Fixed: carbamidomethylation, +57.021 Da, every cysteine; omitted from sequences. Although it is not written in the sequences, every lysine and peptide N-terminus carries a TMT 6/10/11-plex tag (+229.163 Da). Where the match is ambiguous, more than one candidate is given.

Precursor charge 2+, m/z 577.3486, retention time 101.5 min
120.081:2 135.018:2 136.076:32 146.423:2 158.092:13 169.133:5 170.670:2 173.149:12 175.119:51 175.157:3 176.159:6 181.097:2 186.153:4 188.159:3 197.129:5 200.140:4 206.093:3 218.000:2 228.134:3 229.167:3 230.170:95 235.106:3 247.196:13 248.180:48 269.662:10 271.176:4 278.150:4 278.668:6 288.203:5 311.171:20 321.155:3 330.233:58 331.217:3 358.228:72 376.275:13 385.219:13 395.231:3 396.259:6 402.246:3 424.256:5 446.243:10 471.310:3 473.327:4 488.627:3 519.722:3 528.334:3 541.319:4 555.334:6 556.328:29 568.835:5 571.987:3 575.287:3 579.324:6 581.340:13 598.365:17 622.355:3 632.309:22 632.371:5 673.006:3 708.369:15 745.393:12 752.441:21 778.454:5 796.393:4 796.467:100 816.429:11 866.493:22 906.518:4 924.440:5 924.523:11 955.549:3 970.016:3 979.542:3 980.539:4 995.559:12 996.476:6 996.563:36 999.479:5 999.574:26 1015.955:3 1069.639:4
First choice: QPTPVNIR (95%)
Modified residues: only the fixed ones
Elemental formula: C48[13C]4H89N14[15N]O14
Monoisotopic mass: 1152.6818 Da
Error: +0.7 ppm
Explained intensity: 55%
Protein's organism: Homo sapiens
Neutral mass: 1152.683 Da
Order taken from the database: P2-T3, P4-V5
Fragment matches: y7 (796.467) | intact tag (230.170) | b1 (358.228) | a1 (330.233) | y1 (175.119) | b3 (556.328) | b6 (866.493) | internal PVN (311.171) | y5 (598.365) | y1-NH3 (158.092) | y3-NH3 (385.219) | y5-NH3 (581.340) | internal PV-CO (169.133) | precursor-NH3 2+ (568.835) | internal PVNI (424.256) | y2 (288.203) | y7-H2O (778.454) | internal PV (197.129) | internal NI-CO (200.140) | y2-NH3 (271.176) | internal PTPVNI (622.355) | a3 (528.334) | internal NI (228.134) | y3 (402.246) | internal PTPV (395.231)
Apparently also in the isolation window: TDEGIAYR (2+), giving b2 (446.243) | b3 (575.287) | y5 (579.324) | b4 (632.309) | y6 (708.369) | b5 (745.393) | b6 (816.429)

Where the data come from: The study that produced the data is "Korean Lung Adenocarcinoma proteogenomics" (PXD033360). This one is from Homo sapiens. Recorded for this sample: material: lung tissue; clinical group: never-smoker lung adenocarcinoma without EGFR or ALK alteration; extract: tryptic peptides, high-pH reversed-phase fraction, global proteome; fraction: 12. The digesting enzyme was trypsin. Recorded with HCD fragmentation (instrument: Q Exactive).